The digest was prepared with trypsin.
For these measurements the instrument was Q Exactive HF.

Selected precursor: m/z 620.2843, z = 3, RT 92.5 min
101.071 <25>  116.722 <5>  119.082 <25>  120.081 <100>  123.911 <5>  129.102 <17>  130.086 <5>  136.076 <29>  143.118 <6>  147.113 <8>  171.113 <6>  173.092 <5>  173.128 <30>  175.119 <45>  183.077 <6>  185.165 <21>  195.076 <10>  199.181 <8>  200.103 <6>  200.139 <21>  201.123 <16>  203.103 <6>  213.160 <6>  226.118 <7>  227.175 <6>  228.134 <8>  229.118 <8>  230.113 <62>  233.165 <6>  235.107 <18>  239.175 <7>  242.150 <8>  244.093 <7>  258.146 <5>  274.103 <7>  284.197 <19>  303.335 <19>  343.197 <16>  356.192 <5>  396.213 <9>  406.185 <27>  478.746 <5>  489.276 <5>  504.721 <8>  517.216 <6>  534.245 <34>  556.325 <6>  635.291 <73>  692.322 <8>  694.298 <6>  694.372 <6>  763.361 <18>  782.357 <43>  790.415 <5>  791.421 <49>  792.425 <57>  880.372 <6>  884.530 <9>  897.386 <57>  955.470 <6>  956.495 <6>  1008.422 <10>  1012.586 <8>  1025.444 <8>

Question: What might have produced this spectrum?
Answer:
1) TQLFSDAAQDFTQAC(+57.02)R - confident, 99%

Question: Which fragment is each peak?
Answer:
imm(Q): 101.071
imm(F): 120.081
y(1): 175.119
internal AQ: 200.103
b(2): 230.113
internal FS: 235.107
internal QL: 242.150
internal QD: 244.093
internal SDA: 274.103
b(3): 343.197
y(3): 406.185
y(4)-NH3: 517.216
y(4): 534.245
y(5): 635.291
b(6): 692.322
b(7): 763.361
y(6): 782.357
y(7): 897.386
y(8)-NH3: 1008.422
y(8): 1025.444

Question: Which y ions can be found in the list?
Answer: y1, y3, y4, y5, y6, y7 and y8.